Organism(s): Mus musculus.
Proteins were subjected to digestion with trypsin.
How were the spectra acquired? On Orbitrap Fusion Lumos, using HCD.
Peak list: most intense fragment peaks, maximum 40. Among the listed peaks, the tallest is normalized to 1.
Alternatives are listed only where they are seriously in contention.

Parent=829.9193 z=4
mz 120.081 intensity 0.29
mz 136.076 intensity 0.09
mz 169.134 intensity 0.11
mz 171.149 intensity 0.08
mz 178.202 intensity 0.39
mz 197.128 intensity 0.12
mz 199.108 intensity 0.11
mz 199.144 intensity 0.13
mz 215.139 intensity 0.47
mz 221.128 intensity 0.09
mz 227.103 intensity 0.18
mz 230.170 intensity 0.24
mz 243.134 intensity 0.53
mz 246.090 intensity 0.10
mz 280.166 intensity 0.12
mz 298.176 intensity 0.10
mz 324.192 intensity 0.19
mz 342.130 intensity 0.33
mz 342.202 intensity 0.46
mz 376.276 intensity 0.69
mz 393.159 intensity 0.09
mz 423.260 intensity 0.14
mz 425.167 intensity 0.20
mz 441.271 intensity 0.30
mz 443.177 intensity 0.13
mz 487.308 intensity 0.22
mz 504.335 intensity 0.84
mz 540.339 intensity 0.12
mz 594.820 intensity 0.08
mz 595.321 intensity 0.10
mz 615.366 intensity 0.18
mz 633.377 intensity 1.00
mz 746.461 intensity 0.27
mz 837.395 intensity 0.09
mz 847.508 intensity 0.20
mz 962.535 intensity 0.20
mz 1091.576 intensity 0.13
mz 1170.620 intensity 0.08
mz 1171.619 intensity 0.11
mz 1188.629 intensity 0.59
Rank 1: ELVVVYGTTENSPVTFMNFPEDTLEQK[+229.1629]
ID confidence: 0.90
Mods: a TMT 6/10/11-plex tag on K27 | Chemical formula: C146[13C]4H231N32[15N]O49S | Calculated monoisotopic mass: 3315.6424 Da | Mass error: +1.7 ppm | Intensity explained: 89% | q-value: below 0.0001 | Protein match: Medium-chain acyl-CoA ligase ACSF2, mitochondrial (Acsf2, Q8VCW8) | Protein positions: 403-429 | Protein's organism: Mus musculus | Measured neutral mass: 3315.648 Da
Fragment matches:
m/z 376.28: y1
m/z 504.34: y2
m/z 633.38: y3
m/z 746.46: y4
m/z 847.51: y5
m/z 1188.63: y8
m/z 594.82: y8++
m/z 243.13: b2
m/z 342.20: b3
m/z 441.27: b4
m/z 540.34: b5
m/z 487.31: y2-NH3
m/z 615.37: y3-H2O
m/z 1170.62: y8-H2O
m/z 324.19: b3-H2O
m/z 423.26: b4-H2O
m/z 215.14: a2
m/z 169.13: internal PV-CO
m/z 171.15: internal VV-CO
m/z 197.13: internal PV
m/z 199.11: internal PE-CO
m/z 199.14: internal VV
m/z 227.10: internal PE
m/z 246.09: internal MN
m/z 280.17: internal PVT-H2O
m/z 298.18: internal PVT
m/z 342.13: internal PED
m/z 393.16: internal FMN
m/z 443.18: internal PEDT
m/z 120.08: imm. F
m/z 136.08: imm. Y
m/z 230.17: tag ion
m/z 595.32: y8++ M+1
m/z 1171.62: y8-H2O M+1